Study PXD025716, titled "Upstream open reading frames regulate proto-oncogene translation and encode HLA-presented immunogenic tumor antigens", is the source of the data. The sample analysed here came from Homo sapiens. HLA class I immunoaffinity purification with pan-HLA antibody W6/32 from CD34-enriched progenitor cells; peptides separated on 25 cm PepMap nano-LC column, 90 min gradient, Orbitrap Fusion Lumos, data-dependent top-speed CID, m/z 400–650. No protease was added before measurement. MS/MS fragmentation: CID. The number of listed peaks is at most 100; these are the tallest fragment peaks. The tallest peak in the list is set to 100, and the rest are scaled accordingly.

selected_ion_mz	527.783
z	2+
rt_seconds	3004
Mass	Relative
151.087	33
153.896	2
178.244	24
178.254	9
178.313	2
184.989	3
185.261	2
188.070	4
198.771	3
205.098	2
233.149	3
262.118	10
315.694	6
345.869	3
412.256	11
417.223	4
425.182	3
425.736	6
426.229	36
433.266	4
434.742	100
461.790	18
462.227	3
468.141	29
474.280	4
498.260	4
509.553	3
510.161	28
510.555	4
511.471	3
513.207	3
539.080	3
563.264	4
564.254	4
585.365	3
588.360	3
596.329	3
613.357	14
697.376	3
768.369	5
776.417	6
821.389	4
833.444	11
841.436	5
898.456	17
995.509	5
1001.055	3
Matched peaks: y(1) (205.10); y(2) (262.12); b(5) 2+ (315.69); b(7)-NH3 2+ (417.22); y(3) (425.18); b(7) 2+ (425.74); b(4) (474.28); y(4)-NH3 (564.25); b(5)-NH3 (613.36); b(6)-NH3 (776.42); b(7)-NH3 (833.44); y(6) (841.44); y(7) (898.46)
Proposed peptide: RGFIRYGW
Posterior probability: 99%
Molecular formula: C51H71N15O10
Calculated monoisotopic mass: 1053.5508 Da
Share of listed intensity explained: 20%
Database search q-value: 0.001
Protein match: Complex I assembly factor TIMMDC1, mitochondrial (TIMMDC1, Q9NPL8)
Position in protein: 129-136
Species: Homo sapiens
Observed mass: 1053.551 Da